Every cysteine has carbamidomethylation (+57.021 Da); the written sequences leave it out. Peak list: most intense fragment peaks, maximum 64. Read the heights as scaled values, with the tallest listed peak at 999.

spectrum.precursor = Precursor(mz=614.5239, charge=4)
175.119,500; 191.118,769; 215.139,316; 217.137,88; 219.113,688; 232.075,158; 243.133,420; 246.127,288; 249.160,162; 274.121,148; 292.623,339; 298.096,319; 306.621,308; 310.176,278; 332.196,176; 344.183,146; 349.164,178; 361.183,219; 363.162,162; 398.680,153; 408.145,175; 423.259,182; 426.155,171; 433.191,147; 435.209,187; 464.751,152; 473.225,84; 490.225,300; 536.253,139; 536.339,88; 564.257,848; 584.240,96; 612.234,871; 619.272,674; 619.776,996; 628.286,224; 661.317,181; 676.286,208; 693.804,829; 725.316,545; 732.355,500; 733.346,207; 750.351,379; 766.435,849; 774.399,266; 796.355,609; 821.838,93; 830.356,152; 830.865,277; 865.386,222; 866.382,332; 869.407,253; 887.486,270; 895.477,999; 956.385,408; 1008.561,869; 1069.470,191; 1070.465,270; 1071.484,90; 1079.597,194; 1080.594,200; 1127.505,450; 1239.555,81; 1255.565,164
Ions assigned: y1 = 175.119, internal-LE-CO = 215.139, internal-AC = 232.075, internal-LE = 243.133, internal-CL-CO = 246.127, internal-CL = 274.121, b2 = 298.096, b4++ = 306.621, y3 = 361.183, b5++ = 363.162, b6++ = 398.680, b3-H2O = 408.145, b3 = 426.155, y7++ = 435.209, y4 = 490.225, y10++ = 564.257, a4 = 584.240, b4 = 612.234, y5 = 619.272, y11-NH3++ = 619.776, y11++ = 628.286, y12++ = 693.804, b5 = 725.316, y6 = 732.355, y13++ = 750.351, b6 = 796.355, y14++ = 830.356, y14++ iso1 = 830.865, y7 = 869.407, b7 = 956.385, b8 = 1069.470, y10 = 1127.505, y11 = 1255.565
Likeliest peptide: HCQWLACLMQGSNHLEEADR
Probability: 0.99
PTMs: only the fixed ones | Error: +1.5 ppm | Explained intensity: 58% | Cleavages seen: 15 of 19 | Taxon: Homo sapiens
Probably co-isolated: FAIETELIYK, charge 2, m/z 613.84; its peaks: b2 = 219.113, y2 = 310.176, b3 = 332.196, y3 = 423.259, y4 = 536.339, y6 = 766.435, y7 = 895.477, y8 = 1008.561, y9 = 1079.597

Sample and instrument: Source species: Homo sapiens. Sample conditions: strain: LoVo. enzyme=trypsin. Fragmented by HCD.